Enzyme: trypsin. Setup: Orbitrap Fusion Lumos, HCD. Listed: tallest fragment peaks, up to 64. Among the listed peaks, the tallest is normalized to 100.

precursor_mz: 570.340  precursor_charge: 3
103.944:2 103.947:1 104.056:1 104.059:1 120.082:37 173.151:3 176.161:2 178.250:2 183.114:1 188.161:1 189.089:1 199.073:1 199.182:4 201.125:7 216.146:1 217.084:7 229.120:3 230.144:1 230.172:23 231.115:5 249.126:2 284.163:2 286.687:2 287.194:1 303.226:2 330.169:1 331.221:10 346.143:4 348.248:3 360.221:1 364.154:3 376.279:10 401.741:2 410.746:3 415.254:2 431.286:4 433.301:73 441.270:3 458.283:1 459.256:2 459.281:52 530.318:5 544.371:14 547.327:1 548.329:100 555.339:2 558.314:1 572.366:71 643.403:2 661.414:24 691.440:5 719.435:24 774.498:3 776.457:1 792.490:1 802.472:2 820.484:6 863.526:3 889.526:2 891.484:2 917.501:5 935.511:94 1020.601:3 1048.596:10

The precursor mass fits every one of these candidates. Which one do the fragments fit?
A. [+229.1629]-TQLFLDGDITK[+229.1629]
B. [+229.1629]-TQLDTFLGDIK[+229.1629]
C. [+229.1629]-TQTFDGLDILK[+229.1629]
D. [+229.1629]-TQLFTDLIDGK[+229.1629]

Answer: D

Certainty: secure, 99%
Annotated peaks: y1 +K[+229.1629] at 376.279, y2 +G at 433.301, y3 +D at 548.329, y4 +I at 661.414, y5 +L at 774.498, y6 +D at 889.526, b1 +[+229.1629]-T at 331.221, b2 +Q at 459.281, b3 +L at 572.366, b4 +F at 719.435, b5 +T at 820.484, b6 +D at 935.511, b7 +L at 1048.596, y3-H2O at 530.318, y4-H2O at 643.403, b2-H2O at 441.270, b3-NH3 at 555.339, b5-H2O at 802.472, b6-H2O at 917.501, a1 at 303.226, a2 at 431.286, a3 at 544.371, a4 at 691.440, a5 at 792.490, a7 at 1020.601, TD-CO internal at 189.089, TD-H2O internal at 199.073, DL-CO internal at 201.125, TD internal at 217.084, DL internal at 229.120, FT-H2O internal at 231.115, FT internal at 249.126, TDL internal at 330.169, FTD-H2O internal at 346.143, FTD internal at 364.154, immonium F at 120.082, whole tag at 230.172